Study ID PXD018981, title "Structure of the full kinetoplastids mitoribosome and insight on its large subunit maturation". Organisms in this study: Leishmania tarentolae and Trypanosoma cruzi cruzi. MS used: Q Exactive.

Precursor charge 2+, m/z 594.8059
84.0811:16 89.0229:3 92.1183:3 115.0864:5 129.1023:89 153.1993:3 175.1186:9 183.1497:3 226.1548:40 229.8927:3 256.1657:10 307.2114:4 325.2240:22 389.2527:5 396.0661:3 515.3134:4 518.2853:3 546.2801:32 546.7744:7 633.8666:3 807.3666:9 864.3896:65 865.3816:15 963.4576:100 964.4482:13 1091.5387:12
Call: PKVGC(+57.02)EEITR
Estimated confidence: 0.99
Precursor mass error: +0.3 ppm
Bonds covered: 6 of 9
Annotation: immonium K-NH3 = 84.08, y1 = 175.12, b2 = 226.15, b3-H2O = 307.21, b3 = 325.22, y3 = 389.25, y9++ = 546.28, y9++ 13C = 546.77, y6 = 807.37, y7 = 864.39, y7 13C = 865.38, y8 = 963.46, y8 13C = 964.45